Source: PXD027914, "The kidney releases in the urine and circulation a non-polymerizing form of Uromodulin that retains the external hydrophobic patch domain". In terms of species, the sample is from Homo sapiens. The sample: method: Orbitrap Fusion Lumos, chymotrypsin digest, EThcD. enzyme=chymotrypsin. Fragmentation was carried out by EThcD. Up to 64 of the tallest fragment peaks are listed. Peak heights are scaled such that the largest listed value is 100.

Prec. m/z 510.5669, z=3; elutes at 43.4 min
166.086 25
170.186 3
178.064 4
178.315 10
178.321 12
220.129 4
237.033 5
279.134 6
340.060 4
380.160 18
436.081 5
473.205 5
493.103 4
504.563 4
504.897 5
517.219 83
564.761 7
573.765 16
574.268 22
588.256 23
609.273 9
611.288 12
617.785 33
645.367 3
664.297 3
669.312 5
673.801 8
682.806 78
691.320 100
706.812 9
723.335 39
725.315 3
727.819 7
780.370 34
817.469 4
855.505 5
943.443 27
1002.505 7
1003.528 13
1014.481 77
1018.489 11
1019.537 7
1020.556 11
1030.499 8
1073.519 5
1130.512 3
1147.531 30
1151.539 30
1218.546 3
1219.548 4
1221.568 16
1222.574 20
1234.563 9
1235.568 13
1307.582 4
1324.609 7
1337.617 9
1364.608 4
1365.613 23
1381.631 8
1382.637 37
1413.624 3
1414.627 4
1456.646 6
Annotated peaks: 166.086 (y1); 220.129 (c2); 380.160 (c3); 504.563 (parent-H2O+++); 504.897 (parent-H2O+++ iso1); 517.219 (c4); 574.268 (c10++); 588.256 (c5); 609.273 (b11++); 617.785 (c11++); 664.297 (y11++); 673.801 (b12-H2O++); 682.806 (b12++); 691.320 (c12++); 706.812 (z12++); 723.335 (y6); 725.315 (c6); 943.443 (z8); 1014.481 (z9); 1018.489 (c9); 1030.499 (y9); 1130.512 (b10); 1147.531 (c10); 1151.539 (z10); 1234.563 (c11); 1364.608 (b12); 1381.631 (c12); 1413.624 (z12+H); 1414.627 (z12+H iso1)
Leading candidate: TTC[Carbamidomethyl]HAHVPPESFF (99%)
Calculated mass: 1528.6769 Da | Precursor mass error: +1.3 ppm | Bonds covered: 11 of 12 | From protein: IgGFc-binding protein (FCGBP, Q9Y6R7)